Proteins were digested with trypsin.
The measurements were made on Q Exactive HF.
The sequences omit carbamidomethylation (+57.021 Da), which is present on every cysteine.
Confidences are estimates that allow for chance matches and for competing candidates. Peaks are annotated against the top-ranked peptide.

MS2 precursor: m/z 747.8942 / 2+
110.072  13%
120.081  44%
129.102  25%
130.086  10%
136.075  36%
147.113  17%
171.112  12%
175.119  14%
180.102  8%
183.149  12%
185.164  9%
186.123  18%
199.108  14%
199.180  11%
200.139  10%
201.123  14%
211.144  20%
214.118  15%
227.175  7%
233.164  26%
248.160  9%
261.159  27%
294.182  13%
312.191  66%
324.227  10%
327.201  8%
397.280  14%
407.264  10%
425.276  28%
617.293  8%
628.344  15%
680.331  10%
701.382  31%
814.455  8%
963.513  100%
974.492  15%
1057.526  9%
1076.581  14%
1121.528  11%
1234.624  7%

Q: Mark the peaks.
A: y1 (147.113), y2 (248.160), y6 (701.382), y7 (814.455), y8 (974.492), y9 (1121.528), y10 (1234.624), b2 (261.159), y1-H2O (129.102), y1-NH3 (130.086), y9-CH4SO (1057.526), a2 (233.164), internal LPI (324.227), imm F (120.081)

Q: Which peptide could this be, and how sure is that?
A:
* FLIM[Oxidation]CLPIQDTK | 0.90

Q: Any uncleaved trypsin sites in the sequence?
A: There are none.